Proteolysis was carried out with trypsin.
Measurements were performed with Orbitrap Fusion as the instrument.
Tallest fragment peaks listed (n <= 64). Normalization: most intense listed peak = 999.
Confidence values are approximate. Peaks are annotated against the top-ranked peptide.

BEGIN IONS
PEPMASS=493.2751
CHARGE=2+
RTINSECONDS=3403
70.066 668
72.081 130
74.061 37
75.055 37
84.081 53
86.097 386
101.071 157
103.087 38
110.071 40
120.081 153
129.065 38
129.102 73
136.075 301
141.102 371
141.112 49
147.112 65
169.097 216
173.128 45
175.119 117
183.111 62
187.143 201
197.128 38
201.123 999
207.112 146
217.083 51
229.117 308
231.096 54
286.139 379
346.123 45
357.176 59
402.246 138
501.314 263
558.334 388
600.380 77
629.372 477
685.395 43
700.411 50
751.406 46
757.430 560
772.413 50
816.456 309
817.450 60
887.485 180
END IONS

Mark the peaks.
72.081 → Imm-V
86.097 → Imm-L/I
101.071 → internal-GA-CO
129.065 → internal-GA
175.119 → y1+
201.123 → a2+
229.117 → b2+
286.139 → b3+
357.176 → b4+
402.246 → y4+
501.314 → y5+
558.334 → y6+
629.372 → y7+
700.411 → y8+
757.430 → y9+

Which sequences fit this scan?
DLGAAGVVAGR - 99%

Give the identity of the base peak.
Peak at m/z 201.123, assigned a2+: the first 2 residues (DL), charge 1+, minus CO.

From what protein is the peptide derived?
FAD synthase (CHLRE_13g607600v5, A0A2K3D1K2), residues 298 to 308.

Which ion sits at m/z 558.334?
At m/z 558.334 the ion is y6+, which denotes the last 6 residues (GVVAGR), charge 1+.

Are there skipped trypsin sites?
Zero.